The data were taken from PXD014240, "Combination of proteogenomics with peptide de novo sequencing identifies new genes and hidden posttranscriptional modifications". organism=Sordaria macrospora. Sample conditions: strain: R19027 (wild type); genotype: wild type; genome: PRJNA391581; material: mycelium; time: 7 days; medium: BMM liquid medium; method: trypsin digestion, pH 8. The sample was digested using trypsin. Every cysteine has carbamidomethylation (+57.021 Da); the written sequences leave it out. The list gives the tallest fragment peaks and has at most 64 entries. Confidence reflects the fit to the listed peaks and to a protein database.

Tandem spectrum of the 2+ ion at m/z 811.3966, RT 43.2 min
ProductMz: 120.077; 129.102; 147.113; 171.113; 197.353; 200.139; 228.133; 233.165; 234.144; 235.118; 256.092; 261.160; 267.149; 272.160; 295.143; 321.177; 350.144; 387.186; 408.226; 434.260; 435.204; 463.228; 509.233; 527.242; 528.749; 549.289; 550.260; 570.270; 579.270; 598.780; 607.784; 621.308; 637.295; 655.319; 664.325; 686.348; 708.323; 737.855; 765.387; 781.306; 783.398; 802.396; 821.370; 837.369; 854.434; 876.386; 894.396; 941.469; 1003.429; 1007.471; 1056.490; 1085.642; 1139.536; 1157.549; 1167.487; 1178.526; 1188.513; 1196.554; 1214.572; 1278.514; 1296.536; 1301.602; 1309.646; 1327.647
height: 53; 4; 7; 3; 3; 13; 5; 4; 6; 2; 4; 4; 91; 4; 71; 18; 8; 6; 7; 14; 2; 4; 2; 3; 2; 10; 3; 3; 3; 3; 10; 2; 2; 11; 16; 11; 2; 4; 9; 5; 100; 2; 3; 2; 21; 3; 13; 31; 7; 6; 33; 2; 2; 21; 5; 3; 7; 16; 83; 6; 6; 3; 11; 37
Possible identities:
1) FFLGTDSAPHDISSK - almost certain, 99%
Calculated monoisotopic mass: 1620.7784 Da; Explained intensity: 83%; Backbone bonds with an ion: 14 of 14; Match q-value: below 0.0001; Protein match: dihydroorotase (SMACR_05564, A0A8S8ZXF4); Position in protein: 244-258; Protein's organism: Sordaria macrospora; Order not shown by the fragments: none
Fragment assignments: y1 (147.113); y2 (234.144); y3 (321.177); y4 (434.260); y5 (549.289); y6 (686.348); y7 (783.398); y8 (854.434); y9 (941.469); y10 (1056.490); y10++ (528.749); y11 (1157.549); y11++ (579.270); y12 (1214.572); y12++ (607.784); y13 (1327.647); y13++ (664.325); y14++ (737.855); b2 (295.143); b3 (408.226); b11 (1188.513); b12 (1301.602); y1-H2O (129.102); y7-H2O (765.387); y11-H2O (1139.536); y11-H2O++ (570.270); y12-H2O (1196.554); y12-H2O++ (598.780); y13-H2O (1309.646); y13-H2O++ (655.319); b8-H2O (821.370); a2 (267.149); prec-H2O++ (802.396); internal LG (171.113); internal FL-CO (233.165); internal PH (235.118); internal FL (261.160); internal LGT (272.160); internal PHD (350.144); internal LGTD (387.186); internal PHDI (463.228); internal PHDIS (550.260); internal PHDISS (637.295)